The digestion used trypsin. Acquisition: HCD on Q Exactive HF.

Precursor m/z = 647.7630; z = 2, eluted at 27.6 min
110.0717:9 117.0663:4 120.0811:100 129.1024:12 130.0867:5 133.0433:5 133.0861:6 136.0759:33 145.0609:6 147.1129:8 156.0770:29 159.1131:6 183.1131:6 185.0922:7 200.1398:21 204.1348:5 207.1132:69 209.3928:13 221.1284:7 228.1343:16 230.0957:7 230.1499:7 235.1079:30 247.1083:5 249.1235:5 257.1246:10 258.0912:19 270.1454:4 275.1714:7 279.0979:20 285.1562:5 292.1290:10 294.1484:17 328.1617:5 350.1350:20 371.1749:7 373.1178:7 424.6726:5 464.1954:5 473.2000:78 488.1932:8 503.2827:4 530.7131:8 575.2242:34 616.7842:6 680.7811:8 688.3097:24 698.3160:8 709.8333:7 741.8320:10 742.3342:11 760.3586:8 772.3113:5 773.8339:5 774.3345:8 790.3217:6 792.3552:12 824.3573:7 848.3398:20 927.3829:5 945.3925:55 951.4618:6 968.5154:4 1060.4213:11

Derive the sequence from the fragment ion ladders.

The precursor ion (m/z 647.7630, charge 2+) has a neutral mass of 1293.511 Da.

Starting from water plus a proton (19.018), the y series reads from the C-terminus:
y1 156.0770: +137.0592 = H
y2 257.1246: +101.0476 = T
y3 328.1617: +71.0371 = A
y4 488.1932: +160.0315 = C(+57.02)
y5 575.2242: +87.0310 = S
y6 688.3097: +113.0855 = L/I
y7 848.3398: +160.0301 = C(+57.02)
y8 945.3925: +97.0527 = P
y9 1060.4213: +115.0288 = D
Subtract the last y ion from the whole peptide (MH+): 234.10 = tentatively A + Y, or F + S, or H + P, order unknown

b ions in order from the N-terminus, measured from a proton (1.007):
b2 235.1079: +234.1006 = tentatively A + Y, or F + S, or H + P, order unknown
b3 350.1350: +115.0271 = D

Sequence with mass gaps: [234.1006]DPC(cam)LSC(cam)ATH. Each L may be isoleucine.

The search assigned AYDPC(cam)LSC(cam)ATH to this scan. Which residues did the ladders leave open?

AY weighs 234.100, for the gap of 234.1006.
The peptide's calculated mass is 1293.512 Da.

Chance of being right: 99%
Peak annotations:
imm. H 110.0717
imm. C(cam) 133.0433
imm. Y 136.0759
y1 156.0770
a2 207.1132
internal-PC(cam)-CO 230.0957
b2 235.1079
y2 257.1246
internal-PC(cam) 258.0912
internal-YD 279.0979
y3 328.1617
b3 350.1350
internal-PC(cam)L 371.1749
internal-DPC(cam) 373.1178
y7²⁺ 424.6726
y8-H2O²⁺ 464.1954
y8²⁺ 473.2000
y4 488.1932
y9²⁺ 530.7131
y5 575.2242
y6 688.3097
y7 848.3398
y8-H2O 927.3829
y8 945.3925
y9 1060.4213